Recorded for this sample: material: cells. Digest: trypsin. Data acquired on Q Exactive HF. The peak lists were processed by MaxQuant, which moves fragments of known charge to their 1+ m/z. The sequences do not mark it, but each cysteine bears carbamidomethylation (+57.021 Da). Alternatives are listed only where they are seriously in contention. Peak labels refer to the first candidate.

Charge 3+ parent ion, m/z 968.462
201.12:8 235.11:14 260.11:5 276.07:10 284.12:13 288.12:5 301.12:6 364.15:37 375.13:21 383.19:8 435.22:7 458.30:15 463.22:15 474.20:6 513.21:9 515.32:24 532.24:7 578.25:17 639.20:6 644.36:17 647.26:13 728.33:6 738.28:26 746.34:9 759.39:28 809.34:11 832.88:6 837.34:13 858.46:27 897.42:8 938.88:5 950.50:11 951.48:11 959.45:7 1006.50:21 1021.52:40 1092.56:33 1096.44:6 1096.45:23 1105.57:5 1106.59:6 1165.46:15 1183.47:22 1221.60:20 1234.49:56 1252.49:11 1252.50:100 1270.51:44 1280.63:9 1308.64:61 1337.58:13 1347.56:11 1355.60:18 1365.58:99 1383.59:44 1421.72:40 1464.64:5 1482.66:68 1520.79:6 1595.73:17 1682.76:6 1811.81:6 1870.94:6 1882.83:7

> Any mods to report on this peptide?
No.

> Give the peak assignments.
{"y(4)": 458.30, "y(5)": 515.32, "y(6)": 644.36, "y(7)": 759.39, "y(8)": 858.46, "y(9)": 1021.52, "y(10)": 1092.56, "y(11)": 1221.60, "y(12)": 1308.64, "y(13)": 1421.72, "y(14)": 1520.79, "b(7)": 809.34, "b(9)^2": 513.21, "b(10)": 1096.45, "b(11)": 1183.47, "b(12)": 1270.51, "b(13)": 1383.59, "b(14)": 1482.66, "b(17)": 1811.81, "b(11)-H2O": 1165.46, "b(12)-H2O": 1252.50, "b(13)-H2O": 1365.58, "b(14)-H2O": 1464.64, "b(16)-H2O^2": 832.88, "b(17)-H2O^2": 897.42, "a(13)": 1355.60, "internal SL": 201.12, "internal AY": 235.11, "internal EGP": 284.12, "internal TDA": 288.12, "internal EAY": 364.15, "internal EAYV": 463.22}

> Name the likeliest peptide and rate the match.
AAHNYDHTDASSLVISEAYVDEGPTLK
Probability correct: 99%

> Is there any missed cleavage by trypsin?
None were missed.

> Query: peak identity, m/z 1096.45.
The signal at m/z 1096.45 is annotated b(10): the first 10 residues (AAHNYDHTDA), charge 1+.

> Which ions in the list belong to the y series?
y4, y5, y6, y7, y8, y9, y10, y11, y12, y13 and y14.

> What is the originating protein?
Large ribosomal subunit protein uL22 (rplV, A0ABY3Z3J7), residues 66 to 92.